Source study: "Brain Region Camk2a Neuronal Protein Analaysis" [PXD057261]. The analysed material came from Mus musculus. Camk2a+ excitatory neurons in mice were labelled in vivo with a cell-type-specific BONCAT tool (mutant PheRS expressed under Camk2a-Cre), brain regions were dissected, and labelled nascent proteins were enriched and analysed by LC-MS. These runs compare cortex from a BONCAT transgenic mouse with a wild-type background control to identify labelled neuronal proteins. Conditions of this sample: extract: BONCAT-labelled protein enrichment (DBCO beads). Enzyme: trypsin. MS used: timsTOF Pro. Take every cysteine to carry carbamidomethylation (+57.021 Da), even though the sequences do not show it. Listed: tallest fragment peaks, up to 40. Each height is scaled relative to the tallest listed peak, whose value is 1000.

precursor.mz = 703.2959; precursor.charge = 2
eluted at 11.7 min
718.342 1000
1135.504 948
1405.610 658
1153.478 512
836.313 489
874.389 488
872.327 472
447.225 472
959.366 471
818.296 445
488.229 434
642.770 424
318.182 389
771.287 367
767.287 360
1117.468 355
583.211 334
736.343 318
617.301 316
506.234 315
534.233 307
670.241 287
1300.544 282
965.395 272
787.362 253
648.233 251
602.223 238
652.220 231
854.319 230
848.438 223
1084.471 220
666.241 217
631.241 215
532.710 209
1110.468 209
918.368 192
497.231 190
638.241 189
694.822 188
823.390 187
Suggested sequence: AFVESTTSCTSES - very strong, 99%
Backbone bonds with an ion: 8 of 12; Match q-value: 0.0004; Organism: Mus musculus
Labelled peaks: {"b3": 318.182, "b4": 447.225, "y5": 583.211, "b6-H2O": 617.301, "y6-H2O": 652.220, "y6": 670.241, "b7-H2O": 718.342, "b7": 736.343, "y7": 771.287, "b8": 823.390, "y8-H2O": 854.319, "y8": 872.327, "y9": 959.366, "b9-H2O": 965.395, "b10": 1084.471, "b11-H2O": 1153.478, "b12": 1300.544}